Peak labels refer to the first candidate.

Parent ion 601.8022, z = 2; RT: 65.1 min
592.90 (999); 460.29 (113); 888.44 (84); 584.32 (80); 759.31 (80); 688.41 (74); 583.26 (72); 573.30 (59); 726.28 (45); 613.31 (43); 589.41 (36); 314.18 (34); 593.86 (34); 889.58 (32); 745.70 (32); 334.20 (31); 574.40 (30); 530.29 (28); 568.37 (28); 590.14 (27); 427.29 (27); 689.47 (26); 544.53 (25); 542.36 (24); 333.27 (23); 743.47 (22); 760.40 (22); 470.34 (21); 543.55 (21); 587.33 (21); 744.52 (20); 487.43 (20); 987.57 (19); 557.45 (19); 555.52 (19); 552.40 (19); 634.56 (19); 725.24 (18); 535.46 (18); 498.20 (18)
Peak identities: {"y8^2": 544.53, "b5": 573.30, "precursor-H2O^2": 592.90, "y4-NH3": 613.31, "y6": 888.44, "y6+i": 889.58}
Call: DAQEEWRLR (0.25); else something unlisted (0.75)

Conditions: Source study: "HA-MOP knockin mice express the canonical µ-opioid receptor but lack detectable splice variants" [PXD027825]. The origin of the sample is Mus musculus. The sample: material: brain HA immunoprecipitate, HA-MOP gel band; genotype: HA-MOP knock-in (HA-tagged Oprm1); treatment: saline; extract: anti-HA immunoprecipitation, in-gel tryptic digest. Enzymatic digestion was performed using trypsin. Data were collected with CID fragmentation on LTQ Orbitrap Velos. Fragment tolerance: 0.5 m/z.